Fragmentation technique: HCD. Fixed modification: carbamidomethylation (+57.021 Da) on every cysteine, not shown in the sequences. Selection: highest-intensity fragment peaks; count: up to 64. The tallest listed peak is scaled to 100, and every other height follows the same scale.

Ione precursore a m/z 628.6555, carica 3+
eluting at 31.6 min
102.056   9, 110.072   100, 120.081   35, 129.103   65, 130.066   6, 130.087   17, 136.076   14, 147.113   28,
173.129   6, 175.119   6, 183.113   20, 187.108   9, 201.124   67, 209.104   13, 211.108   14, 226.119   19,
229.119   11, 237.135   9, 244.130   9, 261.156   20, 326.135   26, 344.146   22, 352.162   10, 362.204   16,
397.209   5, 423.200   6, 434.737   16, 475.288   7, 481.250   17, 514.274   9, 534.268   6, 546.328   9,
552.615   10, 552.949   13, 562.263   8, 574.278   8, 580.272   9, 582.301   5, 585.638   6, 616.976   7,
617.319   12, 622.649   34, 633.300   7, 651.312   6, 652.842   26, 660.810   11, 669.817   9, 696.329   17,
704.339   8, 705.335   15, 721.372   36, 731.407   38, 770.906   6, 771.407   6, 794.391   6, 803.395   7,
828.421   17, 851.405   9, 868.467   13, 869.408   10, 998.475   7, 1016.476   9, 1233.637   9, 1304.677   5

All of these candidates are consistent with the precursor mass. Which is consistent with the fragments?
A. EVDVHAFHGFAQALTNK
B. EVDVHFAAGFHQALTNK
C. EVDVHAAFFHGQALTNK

Pick C, EVDVHAAFFHGQALTNK.

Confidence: near certain, 99%
Annotated peaks: {"y1": 147.113, "y2": 261.156, "y3": 362.204, "y4": 475.288, "y5": 546.328, "y7": 731.407, "y8": 868.467, "y8++": 434.737, "y11": 1233.637, "y11++": 617.319, "y12": 1304.677, "y12++": 652.842, "y13++": 721.372, "y14++": 770.906, "y14+++": 514.274, "y15++": 828.421, "y15+++": 552.615, "y16+++": 585.638, "b2": 229.119, "b3": 344.146, "b5": 580.272, "b6": 651.312, "b12++": 669.817, "b13++": 705.335, "y1-H2O": 129.103, "y1-NH3": 130.087, "y2-NH3": 244.130, "b2-H2O": 211.108, "b3-H2O": 326.135, "b5-H2O": 562.263, "b6-H2O": 633.300, "b7-H2O": 704.339, "b8-H2O": 851.405, "b9-H2O": 998.475, "b12-H2O++": 660.810, "b13-H2O++": 696.329, "b15-H2O++": 803.395, "a1": 102.056, "a2": 201.124, "parent-H2O+++": 622.649, "int HA": 209.104, "int VH": 237.135, "int DVH": 352.162, "int DVHA": 423.200, "imm(H)": 110.072, "imm(F)": 120.081, "y15+++ M+1": 552.949, "y14++ M+1": 771.407}